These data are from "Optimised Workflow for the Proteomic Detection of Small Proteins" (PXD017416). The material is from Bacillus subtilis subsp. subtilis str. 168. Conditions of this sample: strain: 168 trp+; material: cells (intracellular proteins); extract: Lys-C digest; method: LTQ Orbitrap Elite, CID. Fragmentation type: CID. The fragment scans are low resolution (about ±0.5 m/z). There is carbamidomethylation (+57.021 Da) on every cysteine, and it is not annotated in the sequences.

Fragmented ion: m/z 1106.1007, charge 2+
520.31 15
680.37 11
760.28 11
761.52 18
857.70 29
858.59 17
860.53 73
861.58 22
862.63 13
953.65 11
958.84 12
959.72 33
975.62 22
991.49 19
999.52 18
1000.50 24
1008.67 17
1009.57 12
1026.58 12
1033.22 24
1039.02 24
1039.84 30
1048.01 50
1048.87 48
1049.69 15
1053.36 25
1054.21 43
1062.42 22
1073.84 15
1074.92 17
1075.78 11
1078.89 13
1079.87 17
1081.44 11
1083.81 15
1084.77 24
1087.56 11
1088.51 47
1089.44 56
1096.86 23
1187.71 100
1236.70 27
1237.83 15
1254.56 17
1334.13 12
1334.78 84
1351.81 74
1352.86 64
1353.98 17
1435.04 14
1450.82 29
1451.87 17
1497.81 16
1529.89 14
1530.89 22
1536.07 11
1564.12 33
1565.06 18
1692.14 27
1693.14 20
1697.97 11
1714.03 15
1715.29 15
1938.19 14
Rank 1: NVGLNPTRTGIIDVLQNMGAK, near certain
Modifications: none
Elemental formula: C94H163N29O30S
Theoretical neutral mass: 2210.1841 Da
Matched intensity: 45%
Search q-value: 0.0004
Protein match: 3-phosphoshikimate 1-carboxyvinyltransferase (aroA, P20691)
Residues: 253-273
Protein's organism: Bacillus subtilis
Measured neutral mass: 2210.187 Da
Residues whose order the peaks leave open: N1-V2, G3-N5, P6-R8, G10-I11, N17-A20
Matched peaks:
520.31 15 y5
680.37 11 y13++
760.28 11 unassigned
761.52 18 y7
857.70 29 y16++
858.59 17 unassigned
860.53 73 y8
861.58 22 y8 isotope
862.63 13 unassigned
953.65 11 b9
958.84 12 unassigned
959.72 33 unassigned
975.62 22 y9
991.49 19 unassigned
999.52 18 y19++
1000.50 24 unassigned
1008.67 17 unassigned
1009.57 12 unassigned
1026.58 12 unassigned
1033.22 24 b20++
1039.02 24 unassigned
1039.84 30 unassigned
1048.01 50 unassigned
1048.87 48 unassigned
1049.69 15 unassigned
1053.36 25 unassigned
1054.21 43 unassigned
1062.42 22 unassigned
1073.84 15 unassigned
1074.92 17 unassigned
1075.78 11 unassigned
1078.89 13 unassigned
1079.87 17 unassigned
1081.44 11 unassigned
1083.81 15 unassigned
1084.77 24 unassigned
1087.56 11 unassigned
1088.51 47 y10
1089.44 56 unassigned
1096.86 23 unassigned
1187.71 100 unassigned
1236.70 27 b12
1237.83 15 b12 isotope
1254.56 17 unassigned
1334.13 12 unassigned
1334.78 84 b13-NH3
1351.81 74 b13
1352.86 64 b13 isotope
1353.98 17 unassigned
1435.04 14 unassigned
1450.82 29 b14
1451.87 17 b14 isotope
1497.81 16 y14-H2O
1529.89 14 unassigned
1530.89 22 unassigned
1536.07 11 unassigned
1564.12 33 b15
1565.06 18 b15 isotope
1692.14 27 b16
1693.14 20 b16 isotope
1697.97 11 unassigned
1714.03 15 y16
1715.29 15 unassigned
1938.19 14 unassigned